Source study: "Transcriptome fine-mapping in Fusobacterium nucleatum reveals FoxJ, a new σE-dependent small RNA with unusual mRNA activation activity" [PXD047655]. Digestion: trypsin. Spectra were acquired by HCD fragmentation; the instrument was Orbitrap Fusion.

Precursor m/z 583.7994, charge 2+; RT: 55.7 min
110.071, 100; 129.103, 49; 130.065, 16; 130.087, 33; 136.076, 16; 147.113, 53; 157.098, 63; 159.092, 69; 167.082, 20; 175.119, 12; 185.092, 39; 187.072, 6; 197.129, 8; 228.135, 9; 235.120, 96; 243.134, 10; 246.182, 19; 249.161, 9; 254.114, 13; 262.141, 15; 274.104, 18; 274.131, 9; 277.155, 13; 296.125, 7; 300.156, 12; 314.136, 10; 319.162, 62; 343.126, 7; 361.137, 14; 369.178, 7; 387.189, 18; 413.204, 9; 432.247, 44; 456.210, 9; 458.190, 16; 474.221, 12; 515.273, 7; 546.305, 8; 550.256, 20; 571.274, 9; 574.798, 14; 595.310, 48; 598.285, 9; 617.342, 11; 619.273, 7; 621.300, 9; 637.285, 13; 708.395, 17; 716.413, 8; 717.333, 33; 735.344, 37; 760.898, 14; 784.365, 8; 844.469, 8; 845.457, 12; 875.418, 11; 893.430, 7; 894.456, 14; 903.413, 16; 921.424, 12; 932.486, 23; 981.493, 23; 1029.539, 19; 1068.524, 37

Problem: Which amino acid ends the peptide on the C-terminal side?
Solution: K, lysine.

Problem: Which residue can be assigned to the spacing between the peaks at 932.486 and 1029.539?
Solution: gap=97.053; residue=proline (P); residue mass=97.053

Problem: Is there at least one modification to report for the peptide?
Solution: No modifications to list.

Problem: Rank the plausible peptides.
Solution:
* HPSEVANWVK 0.99

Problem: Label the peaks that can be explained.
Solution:
m/z 147.11: y1 +K
m/z 246.18: y2 +V
m/z 546.31: y4 +NW
m/z 617.34: y5 +A
m/z 716.41: y6 +V
m/z 845.46: y7 +E
m/z 932.49: y8 +S
m/z 1029.54: y9 +P
m/z 515.27: y9^2
m/z 235.12: b2 +HP
m/z 621.30: b6
m/z 735.34: b7 +N
m/z 921.42: b8 +W
m/z 129.10: y1-H2O
m/z 130.09: y1-NH3
m/z 717.33: b7-H2O
m/z 903.41: b8-H2O
m/z 893.43: a8
m/z 574.80: p-H2O^2
m/z 157.10: int. PS-CO
m/z 167.08: int. PS-H2O
m/z 185.09: int. PS
m/z 296.13: int. PSE-H2O
m/z 300.16: int. EVA
m/z 314.14: int. PSE
m/z 387.19: int. SEVA
m/z 413.20: int. PSEV
m/z 598.29: int. PSEVAN
m/z 110.07: Imm-H
m/z 159.09: Imm-W

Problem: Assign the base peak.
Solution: m/z: 110.071 | Ion: Imm-H | Description: the immonium ion of histidine